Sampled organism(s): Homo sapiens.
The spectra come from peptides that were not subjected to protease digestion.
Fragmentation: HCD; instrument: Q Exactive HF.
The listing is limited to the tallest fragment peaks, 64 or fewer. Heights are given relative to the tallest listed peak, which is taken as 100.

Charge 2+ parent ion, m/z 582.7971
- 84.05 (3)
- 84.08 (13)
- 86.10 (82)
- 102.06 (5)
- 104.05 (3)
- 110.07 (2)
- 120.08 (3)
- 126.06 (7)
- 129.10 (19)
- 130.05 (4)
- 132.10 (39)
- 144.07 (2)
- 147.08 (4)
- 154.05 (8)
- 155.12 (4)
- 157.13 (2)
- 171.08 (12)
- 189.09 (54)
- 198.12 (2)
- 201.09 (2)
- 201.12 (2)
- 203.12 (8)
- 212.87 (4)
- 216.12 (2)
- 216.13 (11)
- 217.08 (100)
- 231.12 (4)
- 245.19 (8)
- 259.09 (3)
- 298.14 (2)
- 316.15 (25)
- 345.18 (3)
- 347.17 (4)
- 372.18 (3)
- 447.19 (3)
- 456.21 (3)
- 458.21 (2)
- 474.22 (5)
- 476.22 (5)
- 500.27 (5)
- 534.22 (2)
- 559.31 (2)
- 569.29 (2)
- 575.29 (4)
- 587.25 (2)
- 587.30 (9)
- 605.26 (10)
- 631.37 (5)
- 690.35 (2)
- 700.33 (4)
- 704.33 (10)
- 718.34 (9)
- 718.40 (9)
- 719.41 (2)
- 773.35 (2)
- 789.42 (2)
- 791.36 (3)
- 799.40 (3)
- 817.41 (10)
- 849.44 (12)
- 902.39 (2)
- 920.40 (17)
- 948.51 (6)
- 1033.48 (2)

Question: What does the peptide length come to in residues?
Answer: A total of 10 residues.

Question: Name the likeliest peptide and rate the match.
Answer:
1) SEVMSKEEIL: 0.99

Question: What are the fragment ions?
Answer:
mz,ion
84.05,immonium E-H2O
84.08,immonium K-NH3
86.10,immonium L/I
102.06,immonium E
104.05,immonium M
132.10,y1
189.09,a2
198.12,SK-H2O internal
203.12,VM-CO internal
216.13,SK internal
217.08,b2
231.12,VM internal
245.19,y2
259.09,EE internal
298.14,b3-H2O
316.15,b3
345.18,SKE internal
347.17,MSK internal
372.18,EEI internal
447.19,b4
474.22,SKEE internal
476.22,MSKE internal
500.27,KEEI internal
534.22,b5
631.37,y5
718.40,y6
773.35,b7-H2O
791.36,b7
849.44,y7
902.39,b8-H2O
920.40,b8
948.51,y8
1033.48,b9

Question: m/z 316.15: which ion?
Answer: m/z 316.15 represents b3, namely the first 3 residues (SEV), charge 1+.